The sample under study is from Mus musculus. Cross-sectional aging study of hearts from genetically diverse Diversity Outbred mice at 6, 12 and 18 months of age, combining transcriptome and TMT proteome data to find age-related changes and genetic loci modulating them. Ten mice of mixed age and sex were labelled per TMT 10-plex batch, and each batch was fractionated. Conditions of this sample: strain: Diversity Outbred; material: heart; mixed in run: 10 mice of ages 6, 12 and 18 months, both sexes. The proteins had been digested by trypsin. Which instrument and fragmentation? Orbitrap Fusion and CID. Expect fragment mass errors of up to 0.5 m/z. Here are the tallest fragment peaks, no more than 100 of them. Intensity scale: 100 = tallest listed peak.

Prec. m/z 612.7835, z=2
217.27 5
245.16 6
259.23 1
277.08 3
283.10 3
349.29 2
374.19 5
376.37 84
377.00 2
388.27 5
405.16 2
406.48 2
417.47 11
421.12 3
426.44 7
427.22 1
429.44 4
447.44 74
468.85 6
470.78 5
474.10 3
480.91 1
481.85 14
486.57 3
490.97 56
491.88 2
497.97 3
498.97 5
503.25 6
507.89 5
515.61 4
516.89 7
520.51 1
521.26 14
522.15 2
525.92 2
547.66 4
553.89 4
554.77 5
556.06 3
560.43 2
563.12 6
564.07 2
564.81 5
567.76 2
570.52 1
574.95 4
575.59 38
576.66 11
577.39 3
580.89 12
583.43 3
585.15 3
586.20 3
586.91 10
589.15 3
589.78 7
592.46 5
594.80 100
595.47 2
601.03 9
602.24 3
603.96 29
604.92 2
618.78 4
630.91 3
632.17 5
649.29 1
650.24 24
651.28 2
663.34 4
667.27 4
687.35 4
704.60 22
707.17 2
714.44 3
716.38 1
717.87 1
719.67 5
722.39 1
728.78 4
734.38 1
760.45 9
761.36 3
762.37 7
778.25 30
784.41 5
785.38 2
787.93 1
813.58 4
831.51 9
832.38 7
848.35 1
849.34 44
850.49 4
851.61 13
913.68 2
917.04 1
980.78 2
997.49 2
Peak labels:
376.37  y1 +K(+229.16)
447.44  y2 +A
575.59  y3 +Q
704.60  y4 +E
851.61  y5 +M(+15.99)
490.97  y6^2+ +E
245.16  b2 +DE
374.19  b3 +E
521.26  b4 +M(+15.99)
650.24  b5 +E
778.25  b6 +Q
849.34  b7 +A
429.44  y2-H2O
417.47  y5-H2O^2+
481.85  y6-H2O^2+
503.25  b4-H2O
760.45  b6-H2O
831.51  b7-H2O
217.27  a2
603.96  precursor-H2O^2+
522.15  b4 M+1
576.66  y3 M+1
651.28  b5 M+1
850.49  b7 M+1
Potential peptides:
  DEEM(+15.99)EQAK(+229.16) | 0.99
Mods: oxidation on M4 and a TMT 6/10/11-plex tag on K8 | Elemental formula: C46[13C]4H82N11[15N]O21S | Theoretical neutral mass: 1223.5543 Da | Matched intensity: 59% | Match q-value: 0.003 | Residues whose order the peaks leave open: D1-E2